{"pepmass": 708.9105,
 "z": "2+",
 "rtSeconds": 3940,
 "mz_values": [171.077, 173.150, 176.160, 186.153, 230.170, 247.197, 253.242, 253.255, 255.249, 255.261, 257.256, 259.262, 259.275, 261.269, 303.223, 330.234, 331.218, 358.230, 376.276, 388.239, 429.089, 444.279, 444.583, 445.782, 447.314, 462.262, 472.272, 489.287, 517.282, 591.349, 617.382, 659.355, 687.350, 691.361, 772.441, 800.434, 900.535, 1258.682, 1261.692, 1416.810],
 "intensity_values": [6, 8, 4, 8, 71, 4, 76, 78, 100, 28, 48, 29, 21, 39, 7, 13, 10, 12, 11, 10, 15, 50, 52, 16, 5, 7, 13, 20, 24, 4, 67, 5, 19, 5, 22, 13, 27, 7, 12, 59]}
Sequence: [TMT6plex]-TGEP[Oxidation]GLP[Oxidation]GAK[TMT6plex]
Confidence in the match: medium, 75%
Close rivals: another sequence or form (very low, 25%)
Observed mass: 1415.806 Da
Peak annotations: {"376.276": "y1", "447.314": "y2", "617.382": "y4", "900.535": "y7", "331.218": "b1", "388.239": "b2", "517.282": "b3", "687.350": "b5", "800.434": "b6", "303.223": "a1", "489.287": "a3", "659.355": "a5", "772.441": "a6", "1416.810": "prec", "230.170": "cleaved tag"}

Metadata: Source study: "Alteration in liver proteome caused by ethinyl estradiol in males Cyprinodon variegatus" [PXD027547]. Source organism: Cyprinodon variegatus. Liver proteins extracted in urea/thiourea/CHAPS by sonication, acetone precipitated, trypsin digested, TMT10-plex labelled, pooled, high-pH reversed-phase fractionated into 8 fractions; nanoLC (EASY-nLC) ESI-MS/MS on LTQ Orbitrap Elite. The sample: run type: fraction series; material: liver; sex: male; TMT mix: 5 ethinyl estradiol 100 ng/L pools and 5 solvent control (DMSO) pools; time: 7 days exposure. Cleavage enzyme: trypsin. The peptides were measured on LTQ Orbitrap Elite.